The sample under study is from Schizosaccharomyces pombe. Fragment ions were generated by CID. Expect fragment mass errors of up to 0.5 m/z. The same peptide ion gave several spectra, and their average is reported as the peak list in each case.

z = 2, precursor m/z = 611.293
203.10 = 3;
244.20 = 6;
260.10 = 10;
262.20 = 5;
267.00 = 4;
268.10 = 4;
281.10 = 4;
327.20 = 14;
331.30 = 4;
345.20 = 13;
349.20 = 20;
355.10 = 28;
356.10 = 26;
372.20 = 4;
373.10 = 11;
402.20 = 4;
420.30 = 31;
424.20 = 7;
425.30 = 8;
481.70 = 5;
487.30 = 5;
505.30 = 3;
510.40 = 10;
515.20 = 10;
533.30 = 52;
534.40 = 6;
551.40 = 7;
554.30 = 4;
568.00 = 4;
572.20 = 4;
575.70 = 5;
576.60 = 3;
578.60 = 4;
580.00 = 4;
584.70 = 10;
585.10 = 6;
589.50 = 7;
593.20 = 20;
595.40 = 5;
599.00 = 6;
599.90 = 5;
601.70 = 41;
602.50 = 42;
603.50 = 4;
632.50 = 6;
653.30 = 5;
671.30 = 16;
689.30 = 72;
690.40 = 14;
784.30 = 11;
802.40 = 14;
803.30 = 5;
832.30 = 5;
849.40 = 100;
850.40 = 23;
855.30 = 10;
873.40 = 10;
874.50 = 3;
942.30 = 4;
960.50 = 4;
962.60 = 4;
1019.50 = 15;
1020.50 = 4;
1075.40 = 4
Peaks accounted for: 262.20 (y2), 349.20 (y3), 420.30 (y4), 533.30 (y5), 632.50 (y6), 849.40 (y8), 425.30 (y8^2+), 962.60 (y9), 1019.50 (y10), 510.40 (y10^2+), 203.10 (b2), 260.10 (b3), 373.10 (b4), 802.40 (b8), 873.40 (b9), 960.50 (b10), 1075.40 (b11), 244.20 (y2-18), 402.20 (y4-18), 832.30 (y8-17), 355.10 (b4-18), 515.20 (b5-18), 572.20 (b6-18), 671.30 (b7-18), 784.30 (b8-18), 505.30 (a5), 345.20 (a4 or y7^2+), 689.30 (y7 or b7), 602.50 (precursor-18^2+), 534.40 (y5 13C), 803.30 (b8 13C), 850.40 (y8 13C), 874.50 (b9 13C), 1020.50 (y10 13C)
Candidate peptides:
  SDGLC[+57.0215]GVIASDK	0.99
Organism: Schizosaccharomyces pombe
Residues the ladder does not order: S1-D2, C5-G6